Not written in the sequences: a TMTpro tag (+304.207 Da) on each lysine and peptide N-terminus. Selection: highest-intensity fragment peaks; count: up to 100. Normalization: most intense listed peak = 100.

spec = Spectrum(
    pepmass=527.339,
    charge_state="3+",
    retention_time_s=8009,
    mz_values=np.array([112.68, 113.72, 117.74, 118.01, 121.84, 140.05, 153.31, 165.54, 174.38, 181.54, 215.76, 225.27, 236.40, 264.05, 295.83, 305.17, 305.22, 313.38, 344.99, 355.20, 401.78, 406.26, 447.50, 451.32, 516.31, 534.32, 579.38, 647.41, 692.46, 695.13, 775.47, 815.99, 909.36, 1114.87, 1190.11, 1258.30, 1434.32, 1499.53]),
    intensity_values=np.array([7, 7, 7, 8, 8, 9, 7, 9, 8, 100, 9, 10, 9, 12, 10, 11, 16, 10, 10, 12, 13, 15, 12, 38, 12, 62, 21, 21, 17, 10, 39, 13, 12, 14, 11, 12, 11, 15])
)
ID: TQLQLLQK
Est. probability: 99%
Other candidates: nothing close
Modified residues: only the fixed ones | Monoisotopic mass: 1578.9954 Da | Matched intensity: 39% | Protein: Golgin subfamily A member 3 (Golga3, P55937) | Position in protein: 1259-1266 | Species: Mus musculus | Order not fixed by the main ion series: none
Marked peaks:
  451.32 y1
  579.38 y2
  692.46 y3
  406.26 b1
  534.32 b2
  647.41 b3
  775.47 b4
  516.31 b2-H2O
  305.22 tag ion

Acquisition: The sample originates from Mus musculus. Cortex synaptic (Triton-insoluble) fraction; urea/thiourea extraction, barocycler trypsin digestion, TMTpro 16plex labelling, high-pH reversed-phase fractionation with concatenation; nanoLC C18 on Orbitrap Eclipse with FAIMS (CV -45/-60/-75), HCD MS2. Conditions of this sample: strain: Ts65Dn x B6C3F1 offspring; material: cerebral cortex synaptic fraction; extract: Triton-insoluble synaptic fraction. The enzyme used for digestion was trypsin.